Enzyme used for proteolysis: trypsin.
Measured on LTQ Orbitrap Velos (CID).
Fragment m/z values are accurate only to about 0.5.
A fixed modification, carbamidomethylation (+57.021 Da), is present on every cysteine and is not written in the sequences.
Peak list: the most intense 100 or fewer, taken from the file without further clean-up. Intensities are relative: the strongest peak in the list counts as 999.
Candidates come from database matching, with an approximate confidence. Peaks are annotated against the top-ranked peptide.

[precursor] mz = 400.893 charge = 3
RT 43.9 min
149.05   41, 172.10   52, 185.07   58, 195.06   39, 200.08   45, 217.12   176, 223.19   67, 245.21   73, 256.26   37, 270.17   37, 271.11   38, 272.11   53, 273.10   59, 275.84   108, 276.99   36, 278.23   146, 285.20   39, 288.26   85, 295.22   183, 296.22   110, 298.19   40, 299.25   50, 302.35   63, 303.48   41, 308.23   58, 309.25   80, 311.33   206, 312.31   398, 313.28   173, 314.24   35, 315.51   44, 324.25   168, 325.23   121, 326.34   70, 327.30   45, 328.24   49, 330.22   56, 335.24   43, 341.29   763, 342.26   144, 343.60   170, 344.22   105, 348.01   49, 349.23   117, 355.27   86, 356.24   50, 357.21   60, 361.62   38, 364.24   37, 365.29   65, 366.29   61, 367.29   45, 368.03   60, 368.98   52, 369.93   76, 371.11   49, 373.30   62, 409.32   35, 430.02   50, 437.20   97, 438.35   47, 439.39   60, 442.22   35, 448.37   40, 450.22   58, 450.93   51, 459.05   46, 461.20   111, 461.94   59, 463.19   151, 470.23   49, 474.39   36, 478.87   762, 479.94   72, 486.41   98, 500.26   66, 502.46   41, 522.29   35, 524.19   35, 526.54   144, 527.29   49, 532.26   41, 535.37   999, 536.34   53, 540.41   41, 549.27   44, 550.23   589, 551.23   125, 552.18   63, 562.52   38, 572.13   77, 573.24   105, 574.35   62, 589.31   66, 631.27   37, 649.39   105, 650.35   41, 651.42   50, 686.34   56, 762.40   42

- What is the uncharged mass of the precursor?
  The value is 1199.657 Da, the product of (m/z − 1.00728) and 3.

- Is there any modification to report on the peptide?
  Yes. To be listed: a heavy SILAC label on R11.

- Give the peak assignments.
  278.23 y2, 349.23 y3, 463.19 y4, 550.23 y5, 275.84 y5++, 649.39 y6, 762.40 y7, 478.87 y9++, 535.37 y10++, 245.21 b2, 651.42 b6, 217.12 a2, 551.23 y5 isotope, 650.35 y6 isotope

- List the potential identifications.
  MLGHLVSNAPR[+6.0201]
Reliability: 0.99

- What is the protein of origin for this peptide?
  Serine/threonine-protein kinase mTOR (MTOR, P42345), residues 756 to 766.

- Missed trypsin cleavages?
  None were missed.

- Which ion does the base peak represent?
  m/z 535.37 is assigned as y10++, that is, the last 10 residues (LGHLVSNAPR), charge 2+.

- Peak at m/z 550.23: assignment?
  m/z 550.23 is labelled y5, which refers to the last 5 residues (SNAPR), charge 1+.